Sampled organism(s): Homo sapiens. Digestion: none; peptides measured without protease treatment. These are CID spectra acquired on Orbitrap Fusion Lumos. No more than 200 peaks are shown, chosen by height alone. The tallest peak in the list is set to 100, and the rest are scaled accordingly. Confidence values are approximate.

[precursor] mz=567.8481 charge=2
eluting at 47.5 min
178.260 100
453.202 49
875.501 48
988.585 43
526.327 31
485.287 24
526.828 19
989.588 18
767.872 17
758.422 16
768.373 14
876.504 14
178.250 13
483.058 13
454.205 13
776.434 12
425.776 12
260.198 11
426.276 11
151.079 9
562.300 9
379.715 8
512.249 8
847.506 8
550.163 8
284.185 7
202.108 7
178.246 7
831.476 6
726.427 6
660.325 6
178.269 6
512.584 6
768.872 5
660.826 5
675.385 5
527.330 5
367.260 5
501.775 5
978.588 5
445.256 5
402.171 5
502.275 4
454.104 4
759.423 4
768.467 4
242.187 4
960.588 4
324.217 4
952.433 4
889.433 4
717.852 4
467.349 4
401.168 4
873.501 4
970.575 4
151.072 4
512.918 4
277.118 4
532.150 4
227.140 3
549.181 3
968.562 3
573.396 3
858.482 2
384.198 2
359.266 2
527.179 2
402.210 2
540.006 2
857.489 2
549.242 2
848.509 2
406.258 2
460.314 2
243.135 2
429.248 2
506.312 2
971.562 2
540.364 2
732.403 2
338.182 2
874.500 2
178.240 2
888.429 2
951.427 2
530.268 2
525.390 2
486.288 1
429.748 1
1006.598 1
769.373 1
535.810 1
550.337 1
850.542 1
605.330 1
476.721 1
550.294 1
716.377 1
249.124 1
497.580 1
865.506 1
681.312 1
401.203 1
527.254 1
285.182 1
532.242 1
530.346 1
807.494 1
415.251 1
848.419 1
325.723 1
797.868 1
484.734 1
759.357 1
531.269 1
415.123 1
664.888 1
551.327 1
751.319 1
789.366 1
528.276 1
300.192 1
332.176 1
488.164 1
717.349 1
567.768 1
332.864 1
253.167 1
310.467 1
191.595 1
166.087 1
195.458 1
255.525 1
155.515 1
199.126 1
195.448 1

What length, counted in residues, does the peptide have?
Residue count: 9.

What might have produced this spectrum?
1. RIYELTVLK: 0.99

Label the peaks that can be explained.
- 242.187: y2-H2O
- 253.167: b2-NH3
- 260.198: y2
- 359.266: y3
- 379.715: b6-H2O^2+
- 429.248: b7-H2O^2+
- 429.748: b7-H2O^2+ iso1
- 460.314: y4
- 562.300: b4
- 573.396: y5
- 675.385: b5
- 758.422: b6-H2O
- 759.423: b6-H2O iso1
- 776.434: b6
- 847.506: a7
- 848.509: a7 iso1
- 857.489: b7-H2O
- 858.482: b7-NH3
- 865.506: y7
- 875.501: b7
- 876.504: b7 iso1
- 960.588: a8
- 970.575: b8-H2O
- 971.562: b8-NH3
- 978.588: y8
- 988.585: b8
- 989.588: b8 iso1

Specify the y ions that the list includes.
y2, y3, y4, y5, y7 and y8.

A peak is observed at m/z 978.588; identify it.
The peak at m/z 978.588 is the ion y8, which here means the last 8 residues (IYELTVLK), charge 1+.

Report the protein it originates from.
CUGBP Elav-like family member 5 (CELF5, Q8N6W0), residues 70 to 78 (other genes whose proteins hold it: 1).

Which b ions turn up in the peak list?
b4, b5, b6, b7 and b8.